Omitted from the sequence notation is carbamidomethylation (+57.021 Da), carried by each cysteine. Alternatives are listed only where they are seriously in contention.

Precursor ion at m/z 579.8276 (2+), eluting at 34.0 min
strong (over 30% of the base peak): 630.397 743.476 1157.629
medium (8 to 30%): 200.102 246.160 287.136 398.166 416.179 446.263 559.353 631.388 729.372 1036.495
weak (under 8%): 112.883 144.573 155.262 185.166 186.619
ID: ESAQIALTVAR (confidence 90%)
Explained intensity: 52% | Protein: Lon protease homolog, mitochondrial (Lon, Q7KUT2)
Peaks accounted for: 246.160: y2, 559.353: y5, 630.397: y6, 743.476: y7, 416.179: b4, 398.166: b4-H2O, 200.102: AQ internal, 287.136: SAQ internal

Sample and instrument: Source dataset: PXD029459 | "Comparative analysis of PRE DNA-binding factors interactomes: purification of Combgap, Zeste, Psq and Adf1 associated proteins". Material from Drosophila melanogaster was analysed. Sample conditions: strain: S2 cells; material: nuclear extract; extract: immunoprecipitation eluate. The enzyme used for digestion was trypsin. The experiment used Orbitrap Fusion Lumos as its mass spectrometer.